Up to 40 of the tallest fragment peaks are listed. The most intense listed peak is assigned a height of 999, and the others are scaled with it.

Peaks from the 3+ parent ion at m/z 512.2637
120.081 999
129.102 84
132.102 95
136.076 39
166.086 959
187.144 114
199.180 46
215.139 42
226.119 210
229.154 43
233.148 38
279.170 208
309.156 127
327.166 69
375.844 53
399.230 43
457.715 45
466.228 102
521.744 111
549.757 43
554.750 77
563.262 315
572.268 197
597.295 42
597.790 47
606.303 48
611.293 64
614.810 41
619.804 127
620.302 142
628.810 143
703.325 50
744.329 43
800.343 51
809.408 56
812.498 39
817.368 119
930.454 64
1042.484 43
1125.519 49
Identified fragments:
120.081,F immonium
129.102,b2++
166.086,y1
187.144,int. TL-CO
215.139,int. TL
226.119,int. PQ
279.170,y2
309.156,int. PQT-H2O
327.166,int. PQT
457.715,b8++
521.744,b9++
563.262,b10-H2O++
572.268,b10++
619.804,b11-H2O++
620.302,b11-NH3++
628.810,b11++
703.325,b6
800.343,b7-NH3
817.368,b7
930.454,y8-NH3
1042.484,b9
1125.519,b10-H2O
Best hit: KKDSEDNPQTLLF
ID confidence: almost certain
Error: +1.2 ppm; Intensity explained: 82%; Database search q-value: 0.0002; Protein match: Nucleolar RNA helicase 2 (DDX21, Q9NR30); Residues: 362-374

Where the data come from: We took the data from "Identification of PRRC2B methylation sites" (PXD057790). Sample organism: Homo sapiens. The protease here was chymotrypsin. For these measurements the instrument was Q Exactive and fragmentation was done by HCD.